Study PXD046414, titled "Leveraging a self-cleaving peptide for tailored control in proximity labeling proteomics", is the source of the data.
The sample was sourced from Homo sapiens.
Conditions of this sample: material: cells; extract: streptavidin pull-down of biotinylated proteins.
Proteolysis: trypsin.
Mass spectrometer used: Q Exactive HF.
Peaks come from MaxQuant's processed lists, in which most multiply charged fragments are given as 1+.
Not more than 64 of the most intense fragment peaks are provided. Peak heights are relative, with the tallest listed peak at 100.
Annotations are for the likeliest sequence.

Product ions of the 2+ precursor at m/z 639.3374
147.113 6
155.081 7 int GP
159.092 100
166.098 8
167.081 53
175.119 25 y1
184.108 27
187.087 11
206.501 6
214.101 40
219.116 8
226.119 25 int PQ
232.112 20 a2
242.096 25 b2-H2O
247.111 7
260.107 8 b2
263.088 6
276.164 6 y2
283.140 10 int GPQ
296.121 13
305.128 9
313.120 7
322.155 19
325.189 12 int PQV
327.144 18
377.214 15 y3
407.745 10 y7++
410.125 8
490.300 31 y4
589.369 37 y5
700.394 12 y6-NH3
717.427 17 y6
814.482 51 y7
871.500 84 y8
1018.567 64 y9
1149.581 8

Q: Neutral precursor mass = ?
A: 1276.660 Da. Working: subtract the proton mass 1.00728 from the m/z, then multiply by 2.

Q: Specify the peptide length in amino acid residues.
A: 11 residues.

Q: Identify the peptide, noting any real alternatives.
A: QMFGPQVLTTR - firm

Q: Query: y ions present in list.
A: y1, y2, y3, y4, y5, y6, y7, y8 and y9.

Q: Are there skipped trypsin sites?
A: No missed cleavages.

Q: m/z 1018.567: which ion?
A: The peak at m/z 1018.567 comes from y9, that is, the last 9 residues (FGPQVLTTR), charge 1+.